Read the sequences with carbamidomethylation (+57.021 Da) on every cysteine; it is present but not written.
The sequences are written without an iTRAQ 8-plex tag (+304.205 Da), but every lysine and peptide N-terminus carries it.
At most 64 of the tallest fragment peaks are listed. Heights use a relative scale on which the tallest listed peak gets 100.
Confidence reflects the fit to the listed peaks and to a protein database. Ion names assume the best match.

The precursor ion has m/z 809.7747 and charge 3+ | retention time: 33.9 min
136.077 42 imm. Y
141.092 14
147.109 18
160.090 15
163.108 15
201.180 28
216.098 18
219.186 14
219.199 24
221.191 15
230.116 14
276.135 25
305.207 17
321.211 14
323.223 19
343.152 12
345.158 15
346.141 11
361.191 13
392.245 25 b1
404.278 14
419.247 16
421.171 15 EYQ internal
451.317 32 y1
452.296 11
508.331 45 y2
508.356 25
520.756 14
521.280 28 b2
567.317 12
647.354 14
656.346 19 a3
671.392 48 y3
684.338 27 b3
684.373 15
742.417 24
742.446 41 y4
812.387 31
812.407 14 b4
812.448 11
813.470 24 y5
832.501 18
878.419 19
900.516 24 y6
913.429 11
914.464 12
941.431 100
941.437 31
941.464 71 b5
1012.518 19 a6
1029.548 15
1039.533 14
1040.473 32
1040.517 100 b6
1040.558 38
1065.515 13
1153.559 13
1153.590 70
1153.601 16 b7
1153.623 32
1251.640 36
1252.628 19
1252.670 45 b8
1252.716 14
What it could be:
1) SEYQEVLVFQSAAYGK 99%
Molecular formula: C97[13C]14H171N25[15N]2O33; Mass error: +3.3 ppm; Backbone bonds with an ion: 14 of 15; Taxon: Arachis hypogaea; Neutral mass: 2426.302 Da; Residues whose order the peaks leave open: F9-Q10

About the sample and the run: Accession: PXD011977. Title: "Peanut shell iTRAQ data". The sample analysed here came from Arachis hypogaea. Sample details: run type: fraction series; material: shell; extract: high-pH reversed-phase peptide fraction; itraq channels: mixed treatment conditions. The enzyme used for digestion was trypsin. Run on TripleTOF 5600.